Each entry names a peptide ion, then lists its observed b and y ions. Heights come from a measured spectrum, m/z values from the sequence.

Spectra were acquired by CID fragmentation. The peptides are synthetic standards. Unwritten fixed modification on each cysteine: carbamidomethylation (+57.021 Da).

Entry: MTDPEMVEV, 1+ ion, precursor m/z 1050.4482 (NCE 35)
346.197	1	y3
348.122	1	b3
445.175	1	b4
477.238	1	y4
574.218	4	b5
606.280	1	y5
703.333	17	y6
705.258	18	b6
804.327	100	b7
818.360	4	y7
919.408	1	y8
933.369	62	b8

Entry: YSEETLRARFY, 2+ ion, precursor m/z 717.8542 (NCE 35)
251.103	1	b2
329.150	4	y2
356.698	1	y5²⁺
380.145	1	b3
413.240	2	y6²⁺
440.214	1	b7²⁺
463.764	20	y7²⁺
485.251	4	y3
509.188	1	b4
528.285	32	y8²⁺
553.783	25	b9²⁺
556.288	14	y4
592.807	4	y9²⁺
610.235	3	b5
627.317	11	b10²⁺
636.323	100	y10²⁺
723.320	1	b6
825.473	1	y6
879.421	7	b7
926.521	1	y7
950.458	2	b8
1055.563	1	y8
1106.559	1	b9
1253.627	1	b10

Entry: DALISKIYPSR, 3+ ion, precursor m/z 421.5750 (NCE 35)
175.119	60	y1
180.106	3	y3²⁺
187.071	14	b2
261.637	7	y4²⁺
262.151	5	y2
300.155	15	b3
314.687	6	b6²⁺
318.179	5	y5²⁺
359.204	44	y3
371.229	14	b7²⁺
413.239	30	b4
425.743	21	y7²⁺
452.761	23	b8²⁺
482.285	60	y8²⁺
500.271	13	b5
501.287	22	b9²⁺
522.267	17	y4
538.827	100	y9²⁺
574.345	6	y10²⁺
628.366	6	b6
635.351	5	y5
741.451	10	b7
763.446	1	y6
850.478	1	y7
904.514	1	b8
1001.567	1	b9
1088.599	1	b10

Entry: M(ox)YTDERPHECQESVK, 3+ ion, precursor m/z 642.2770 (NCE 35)
246.181	1	y2
311.106	12	b2
333.213	3	y3
412.154	3	b3
440.197	1	y7²⁺
455.192	1	b7²⁺
462.256	2	y4
508.727	1	y8²⁺
523.722	4	b8²⁺
527.181	8	b4
557.253	8	y9²⁺
590.314	8	y5
635.304	22	y10²⁺
656.223	2	b5
668.258	1	b10²⁺
699.825	50	y11²⁺
732.288	2	b11²⁺
750.345	6	y6
757.339	27	y12²⁺
796.809	6	b12²⁺
807.862	100	y13²⁺
812.324	5	b6
840.325	7	b13²⁺
879.388	4	y7
889.394	23	y14²⁺
889.859	23	b14²⁺
909.377	1	b7
1016.447	1	y8
1046.436	1	b8
1113.499	1	y9
1175.479	1	b9

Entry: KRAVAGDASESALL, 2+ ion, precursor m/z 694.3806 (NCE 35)
245.186	2	y2
285.203	1	b2
316.223	1	y3
349.701	1	b7²⁺
356.240	1	b3
385.219	1	b8²⁺
403.255	1	y4
455.309	6	b4
493.257	4	b10²⁺
526.346	6	b5
532.298	1	y5
536.773	6	b11²⁺
572.291	54	b12²⁺
583.367	3	b6
619.330	1	y6
628.833	100	b13²⁺
690.367	1	y7
698.394	4	b7
769.432	7	b8
805.394	1	y8
856.464	3	b9
862.415	1	y9
933.452	1	y10
985.506	9	b10
1032.521	1	y11
1072.538	2	b11
1103.558	1	y12
1143.575	9	b12
1256.659	1	b13
1259.659	2	y13

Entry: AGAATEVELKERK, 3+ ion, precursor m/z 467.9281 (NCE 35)
129.066	1	b2
147.113	1	y1
200.103	9	b3
271.140	6	b4
280.679	1	y4²⁺
303.214	2	y2
337.221	5	y5²⁺
372.188	2	b5
401.743	2	y6²⁺
432.257	1	y3
451.277	7	y7²⁺
485.764	1	b10²⁺
501.230	1	b6
515.798	11	y8²⁺
550.285	1	b11²⁺
560.352	1	y4
566.322	100	y9²⁺
600.299	1	b7
601.841	68	y10²⁺
628.336	13	b12²⁺
637.359	69	y11²⁺
665.870	45	y12²⁺
673.436	1	y5
729.341	1	b8
802.478	1	y6
842.425	1	b9
901.547	1	y7
970.520	1	b10
1030.589	1	y8
1099.563	1	b11

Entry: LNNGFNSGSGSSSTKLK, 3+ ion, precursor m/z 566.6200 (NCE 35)
228.134	8	b2
245.173	1	y4²⁺
260.197	1	y2
288.689	1	y5²⁺
332.205	1	y6²⁺
342.177	2	b3
375.721	1	y7²⁺
388.292	1	y3
399.199	1	b4
404.232	1	y8²⁺
447.748	1	y9²⁺
476.259	2	y10²⁺
489.340	1	y4
519.775	5	y11²⁺
546.267	2	b5
576.372	1	y5
576.796	9	y12²⁺
650.331	23	y13²⁺
660.310	1	b6
663.404	2	y6
678.841	32	y14²⁺
735.863	100	y15²⁺
747.342	1	b7
750.436	1	y7
792.884	28	y16²⁺
804.363	1	b8
807.457	1	y8
891.396	1	b9
894.489	1	y9
948.417	1	b10
951.511	1	y10
1035.449	1	b11
1038.543	1	y11
1152.585	1	y12
1310.561	1	b14
1438.656	1	b15